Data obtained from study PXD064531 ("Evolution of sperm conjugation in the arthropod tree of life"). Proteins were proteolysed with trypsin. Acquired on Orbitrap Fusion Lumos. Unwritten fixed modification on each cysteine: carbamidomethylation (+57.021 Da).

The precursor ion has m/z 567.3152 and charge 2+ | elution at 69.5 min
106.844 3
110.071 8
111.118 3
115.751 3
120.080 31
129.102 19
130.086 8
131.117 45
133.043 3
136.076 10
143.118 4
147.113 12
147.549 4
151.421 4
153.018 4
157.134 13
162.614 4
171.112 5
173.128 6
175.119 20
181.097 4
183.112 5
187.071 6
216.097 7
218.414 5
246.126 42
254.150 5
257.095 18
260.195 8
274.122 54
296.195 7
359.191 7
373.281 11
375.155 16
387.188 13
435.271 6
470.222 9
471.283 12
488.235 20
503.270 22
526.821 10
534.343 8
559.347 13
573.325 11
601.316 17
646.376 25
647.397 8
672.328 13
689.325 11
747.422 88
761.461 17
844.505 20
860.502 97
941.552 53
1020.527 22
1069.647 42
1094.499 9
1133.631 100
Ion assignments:
* 147.113 = y1
* 260.195 = y2
* 373.281 = y3
* 559.347 = y5
* 646.376 = y6
* 747.422 = y7
* 860.502 = y8
* 1020.527 = y9
* 274.122 = b2
* 129.102 = y1-H2O
* 130.086 = y1-NH3
* 246.126 = a2
* 359.191 = internal-LTSG
* 387.188 = internal-SGEI
* 133.043 = imm C(cam)
Peptide call: LCLTSGEIIK
Estimated confidence: 99%
Modifications: only the fixed ones; Chemical formula: C49H88N12O16S; Monoisotopic mass: 1132.6162 Da; Error: -0.3 ppm; Intensity explained: 40%; Cleavages seen: 8 of 9; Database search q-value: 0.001